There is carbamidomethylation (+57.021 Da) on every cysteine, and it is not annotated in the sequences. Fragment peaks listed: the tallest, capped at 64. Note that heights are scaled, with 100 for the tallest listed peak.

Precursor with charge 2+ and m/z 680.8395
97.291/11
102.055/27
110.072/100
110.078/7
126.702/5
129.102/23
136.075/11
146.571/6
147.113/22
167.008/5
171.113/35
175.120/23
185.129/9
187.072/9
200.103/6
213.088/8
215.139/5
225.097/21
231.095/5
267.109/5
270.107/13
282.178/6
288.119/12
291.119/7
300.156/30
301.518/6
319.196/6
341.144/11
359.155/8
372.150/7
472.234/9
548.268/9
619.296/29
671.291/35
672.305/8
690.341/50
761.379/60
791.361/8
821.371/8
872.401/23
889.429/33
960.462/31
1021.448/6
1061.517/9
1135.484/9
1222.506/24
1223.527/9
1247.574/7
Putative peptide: LGETAQAAANDATK - 0.99
PTMs: none
Elemental formula: C55H93N17O23
Monoisotopic mass: 1359.6630 Da
Share of listed intensity explained: 58%
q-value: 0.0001
Protein: Uncharacterized protein (TGGT1_297160, S7VZN6)
Position in protein: 448-461
Taxon: Toxoplasma gondii
Order not fixed by the main ion series: N10-D11, A12-T13
Peak assignments: 102.055 = imm E, 129.102 = y1-H2O, 147.113 = y1, 171.113 = b2, 187.072 = internal GE, 200.103 = internal AQ, 213.088 = internal ET-H2O, 231.095 = internal ET, 270.107 = internal GET-H2O, 288.119 = internal GET, 300.156 = b3, 319.196 = y3, 359.155 = internal GETA, 372.150 = internal AAND, 472.234 = b5, 548.268 = y5, 619.296 = y6, 690.341 = y7, 761.379 = y8, 872.401 = y9-NH3, 889.429 = y9, 960.462 = y10, 1061.517 = y11, 1247.574 = y13

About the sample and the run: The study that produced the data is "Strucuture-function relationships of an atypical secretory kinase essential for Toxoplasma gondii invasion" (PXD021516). The sample was prepared from Toxoplasma gondii GT1. RON4 immunoprecipitate run into SDS-PAGE gel, in-gel trypsin digestion, nanoLC (Easy nLC 1000, C18) on Q Exactive Plus Orbitrap. The peptides result from digestion with trypsin. The experiment used Q Exactive Plus as its mass spectrometer.